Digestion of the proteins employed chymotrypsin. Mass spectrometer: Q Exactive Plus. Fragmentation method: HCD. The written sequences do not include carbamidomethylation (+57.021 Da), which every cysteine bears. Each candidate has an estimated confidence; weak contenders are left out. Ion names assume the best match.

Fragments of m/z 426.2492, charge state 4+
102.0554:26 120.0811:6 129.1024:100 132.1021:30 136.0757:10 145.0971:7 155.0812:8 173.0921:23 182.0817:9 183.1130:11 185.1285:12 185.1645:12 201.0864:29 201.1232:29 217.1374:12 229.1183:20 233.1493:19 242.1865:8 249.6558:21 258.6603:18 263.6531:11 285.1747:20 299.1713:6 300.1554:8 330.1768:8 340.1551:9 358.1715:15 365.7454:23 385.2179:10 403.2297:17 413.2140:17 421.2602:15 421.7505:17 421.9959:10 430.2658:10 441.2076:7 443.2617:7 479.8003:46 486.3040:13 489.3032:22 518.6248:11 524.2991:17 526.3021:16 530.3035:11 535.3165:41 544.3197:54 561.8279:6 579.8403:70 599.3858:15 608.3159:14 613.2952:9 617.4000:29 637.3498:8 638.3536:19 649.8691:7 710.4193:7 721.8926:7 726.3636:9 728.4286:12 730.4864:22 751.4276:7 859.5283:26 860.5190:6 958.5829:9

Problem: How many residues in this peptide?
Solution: It has 17 residues.

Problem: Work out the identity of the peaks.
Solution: 579.8403 -> y11(2+), 479.8003 -> y9(2+), 535.3165 -> y10-18(2+), 132.1021 -> y1, 201.0864 -> int AE, 617.4000 -> y6, 201.1232 -> int EV-28, 859.5283 -> y8, 102.0554 -> imm(E), 173.0921 -> int TA, 365.7454 -> y7(2+), 730.4864 -> y7, 489.3032 -> y5, 229.1183 -> int EV, 233.1493 -> y2, 421.7505 -> precursor-18(4+), 524.2991 -> b16(3+), 526.3021 -> b6-18, 599.3858 -> y6-18, 421.2602 -> y8-18(2+), 263.6531 -> b6-18(2+), 530.3035 -> y16(3+), 430.2658 -> y8(2+), 421.9959 -> precursor-17(4+), 242.1865 -> b2, 155.0812 -> int TA-18, 330.1768 -> int KGSG, 300.1554 -> int AEV, 443.2617 -> b5, 721.8926 -> y15-18(2+), 145.0971 -> int TA-28, 649.8691 -> y13-18(2+), 299.1713 -> b7-18(2+)

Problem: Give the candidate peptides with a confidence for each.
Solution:
- IKGSGTAEVELKKGATL [very high, 99%]

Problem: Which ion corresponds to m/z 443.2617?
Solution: For m/z 443.2617, the assignment is b5: the first 5 residues (IKGSG), charge 1+.